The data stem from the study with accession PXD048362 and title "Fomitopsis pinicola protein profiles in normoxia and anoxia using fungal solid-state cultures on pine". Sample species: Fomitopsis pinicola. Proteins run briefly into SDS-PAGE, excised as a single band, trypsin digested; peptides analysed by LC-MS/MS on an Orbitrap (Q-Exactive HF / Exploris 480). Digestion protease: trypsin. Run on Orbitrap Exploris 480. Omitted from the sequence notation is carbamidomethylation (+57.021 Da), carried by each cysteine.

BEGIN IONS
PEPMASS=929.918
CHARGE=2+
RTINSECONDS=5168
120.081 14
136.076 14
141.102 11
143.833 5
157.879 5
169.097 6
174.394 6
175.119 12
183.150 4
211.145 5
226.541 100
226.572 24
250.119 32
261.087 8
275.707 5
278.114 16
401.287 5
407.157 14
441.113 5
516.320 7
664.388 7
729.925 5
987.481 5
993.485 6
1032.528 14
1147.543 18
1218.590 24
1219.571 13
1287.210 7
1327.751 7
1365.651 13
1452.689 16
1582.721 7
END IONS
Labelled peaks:
  175.119 y1
  401.287 y3
  516.320 y4
  1032.528 y8
  1147.543 y9
  1218.590 y10
  1365.651 y11
  1452.689 y12
  278.114 b2
  407.157 b3
  261.087 b2-17
  250.119 a2
  120.081 imm F
  136.076 imm Y
First choice: NYESFADCNLEDLIR (99%)
Modified residues: only the fixed ones; Formula: C79H119N21O29S; Bonds covered: 9 of 14; From protein: Proteasome subunit alpha type (FOMPIDRAFT_161374, S8F277); Neutral mass: 1857.821 Da; Order not shown by the fragments: N1-Y2, C8-E11